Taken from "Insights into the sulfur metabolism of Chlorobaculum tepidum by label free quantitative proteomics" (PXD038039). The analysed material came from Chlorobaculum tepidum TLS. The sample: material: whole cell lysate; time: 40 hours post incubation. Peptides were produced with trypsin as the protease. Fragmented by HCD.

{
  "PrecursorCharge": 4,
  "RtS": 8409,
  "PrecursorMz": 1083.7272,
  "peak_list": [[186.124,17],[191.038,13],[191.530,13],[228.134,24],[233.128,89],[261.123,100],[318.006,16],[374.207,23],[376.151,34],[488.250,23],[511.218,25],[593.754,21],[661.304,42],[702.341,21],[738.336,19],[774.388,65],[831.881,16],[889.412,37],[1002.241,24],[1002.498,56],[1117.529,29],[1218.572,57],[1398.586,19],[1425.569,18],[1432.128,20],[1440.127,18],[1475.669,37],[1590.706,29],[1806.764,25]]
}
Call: YDPYINVDPGTMSPYQHGEVYVTDDGAETDLDLGHYER
P(correct): 0.90
Formula: C190H271N47O68S | Theoretical neutral mass: 4330.8913 Da | Precursor error: -2.7 ppm | Matched intensity: 78% | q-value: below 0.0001 | Species: Chlorobaculum tepidum | Measured neutral mass: 4330.880 Da
Peak assignments:
mz,ion
661.304,y5
774.388,y6
889.412,y7
1002.498,y8
1117.529,y9
1218.572,y10
1475.669,y13
738.336,y13^2
1590.706,y14
1806.764,y16
1440.127,y25^2
376.151,b3
228.134,internal IN
233.128,internal PY-28
261.123,internal PY
374.207,internal PYI
488.250,internal PYIN
702.341,internal PYINVD